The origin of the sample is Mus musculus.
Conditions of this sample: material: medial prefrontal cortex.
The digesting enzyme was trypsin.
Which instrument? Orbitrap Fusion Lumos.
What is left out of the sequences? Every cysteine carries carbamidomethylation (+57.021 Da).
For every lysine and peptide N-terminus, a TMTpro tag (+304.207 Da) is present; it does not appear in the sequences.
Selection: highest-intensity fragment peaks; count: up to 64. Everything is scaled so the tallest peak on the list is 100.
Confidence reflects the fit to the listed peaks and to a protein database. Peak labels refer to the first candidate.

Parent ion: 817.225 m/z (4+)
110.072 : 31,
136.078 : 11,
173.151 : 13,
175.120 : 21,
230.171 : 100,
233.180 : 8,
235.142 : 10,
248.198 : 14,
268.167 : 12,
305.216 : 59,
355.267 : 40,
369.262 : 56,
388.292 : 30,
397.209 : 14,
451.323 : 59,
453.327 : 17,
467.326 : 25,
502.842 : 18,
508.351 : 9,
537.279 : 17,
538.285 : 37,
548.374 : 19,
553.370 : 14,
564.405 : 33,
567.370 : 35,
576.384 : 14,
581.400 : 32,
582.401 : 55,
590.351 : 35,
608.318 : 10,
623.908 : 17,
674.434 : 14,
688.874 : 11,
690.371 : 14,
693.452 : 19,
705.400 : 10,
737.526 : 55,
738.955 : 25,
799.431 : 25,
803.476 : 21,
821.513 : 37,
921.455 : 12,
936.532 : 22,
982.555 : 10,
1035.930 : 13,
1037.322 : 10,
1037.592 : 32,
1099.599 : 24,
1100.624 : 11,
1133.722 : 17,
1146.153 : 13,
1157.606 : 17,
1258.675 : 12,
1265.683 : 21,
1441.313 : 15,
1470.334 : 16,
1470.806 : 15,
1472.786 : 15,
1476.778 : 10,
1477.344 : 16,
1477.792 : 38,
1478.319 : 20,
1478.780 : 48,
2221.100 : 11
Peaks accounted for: 451.323 y1, 564.405 y2, 693.452 y3, 821.513 y4, 936.532 y5, 1099.599 y6, 737.526 b1, 369.262 b1^2, 467.326 b3^2, 502.842 b4^2, 1133.722 b5, 567.370 b5^2, 623.908 b6^2, 674.434 b7^2, 738.955 b8^2, 803.476 b9^2, 268.167 int. PVA, 397.209 int. PVAE, 136.078 immonium Y, 305.216 cleaved tag
Candidates: {"KPVAELTEEEKYDQELK": "99%"}
Molecular formula: C122[13C]28H245N25[15N]8O45
Backbone bonds with an ion: 14 of 16
Protein: Small ribosomal subunit protein uS7m (Mrps7, Q80X85)
Measured neutral mass: 3264.871 Da
Stretches of unproven order: P2-V3, E10-K11